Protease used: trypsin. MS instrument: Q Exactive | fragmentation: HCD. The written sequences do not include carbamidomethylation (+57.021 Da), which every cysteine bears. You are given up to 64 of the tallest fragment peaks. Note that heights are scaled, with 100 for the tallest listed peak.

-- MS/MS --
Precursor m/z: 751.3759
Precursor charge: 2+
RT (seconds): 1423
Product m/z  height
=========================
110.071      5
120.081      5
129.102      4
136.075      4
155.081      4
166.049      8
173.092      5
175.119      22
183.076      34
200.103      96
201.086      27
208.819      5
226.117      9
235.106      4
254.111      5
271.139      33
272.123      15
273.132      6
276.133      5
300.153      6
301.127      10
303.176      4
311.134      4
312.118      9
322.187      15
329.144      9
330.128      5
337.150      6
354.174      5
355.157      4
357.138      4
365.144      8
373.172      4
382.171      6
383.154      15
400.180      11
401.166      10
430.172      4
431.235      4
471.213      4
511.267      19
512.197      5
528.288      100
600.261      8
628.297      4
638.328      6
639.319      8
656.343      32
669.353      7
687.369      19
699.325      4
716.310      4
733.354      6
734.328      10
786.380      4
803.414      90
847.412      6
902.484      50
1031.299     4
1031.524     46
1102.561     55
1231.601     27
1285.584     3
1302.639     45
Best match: AQAEAEVFQPQQR 99%
Mods: none | Calculated monoisotopic mass: 1500.7321 Da | Precursor error: +3.4 ppm | Explained intensity: 81% | Bond coverage: 11 of 12
Fragment matches:
120.08: immonium F
173.09: int AE-CO
175.12: y1
183.08: b2-NH3
200.10: b2
201.09: int AE
226.12: int QP
254.11: b3-NH3
271.14: b3
272.12: int AEA
276.13: int FQ
300.15: int AEV
303.18: y2
311.13: int QAE-H2O
312.12: int EAE-H2O
329.14: int QAE
330.13: int EAE
354.17: int QPQ
382.17: b4-H2O
383.15: b4-NH3
400.18: b4
401.17: int AEAE
431.24: y3
528.29: y4
600.26: b6
639.32: y5-NH3
656.34: y5
699.33: b7
786.38: y6-NH3
803.41: y6
902.48: y7
1031.52: y8
1102.56: y9
1231.60: y10
1302.64: y11